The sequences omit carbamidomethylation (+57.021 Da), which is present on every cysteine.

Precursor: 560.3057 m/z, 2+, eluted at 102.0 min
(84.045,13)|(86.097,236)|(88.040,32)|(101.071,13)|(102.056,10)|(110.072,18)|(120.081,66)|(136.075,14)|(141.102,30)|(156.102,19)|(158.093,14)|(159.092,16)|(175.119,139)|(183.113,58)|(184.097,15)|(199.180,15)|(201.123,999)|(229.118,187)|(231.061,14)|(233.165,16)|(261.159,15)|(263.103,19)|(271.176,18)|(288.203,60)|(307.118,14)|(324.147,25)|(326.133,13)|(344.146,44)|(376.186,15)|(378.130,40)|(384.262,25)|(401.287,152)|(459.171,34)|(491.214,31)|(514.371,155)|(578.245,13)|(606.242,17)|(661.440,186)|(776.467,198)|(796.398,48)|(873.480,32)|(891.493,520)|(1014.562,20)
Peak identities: 175.119 [y1+] | 288.203 [y2+] | 401.287 [y3+] | 514.371 [y4+] | 661.440 [y5+] | 776.467 [y6+] | 891.493 [y7+] | 229.118 [b2+] | 344.146 [b3+] | 459.171 [b4+] | 606.242 [b5+] | 158.093 [y1-NH3+] | 271.176 [y2-NH3+] | 384.262 [y3-NH3+] | 873.480 [y7-H2O+] | 326.133 [b3-H2O+] | 88.040 [a1+] | 201.123 [a2+] | 578.245 [a5+] | 231.061 [int DD] | 233.165 [int FI-CO] | 261.159 [int FI] | 263.103 [int DF] | 376.186 [int DFI] | 378.130 [int DDF] | 491.214 [int LDDF] | 86.097 [imm. L/I] | 120.081 [imm. F]
Best hit: DLDDFILLR [confident, 99%]
Mods: none
Formula: C51H82N12O16
Theoretical neutral mass: 1118.5972 Da
Bonds covered: 7 of 8
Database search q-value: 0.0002
Protein match: Glutamate--tRNA ligase (gltX, A0A3G8MBL0)
Position in protein: 168-176
Residues whose order the peaks leave open: D1-L2

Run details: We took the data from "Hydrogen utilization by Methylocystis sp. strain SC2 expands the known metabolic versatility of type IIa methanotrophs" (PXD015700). This one is from Methylocystis hydrogenophila. Recorded for this sample: strain: SC2; material: cells. The protease here was trypsin. Acquisition was done on Q Exactive.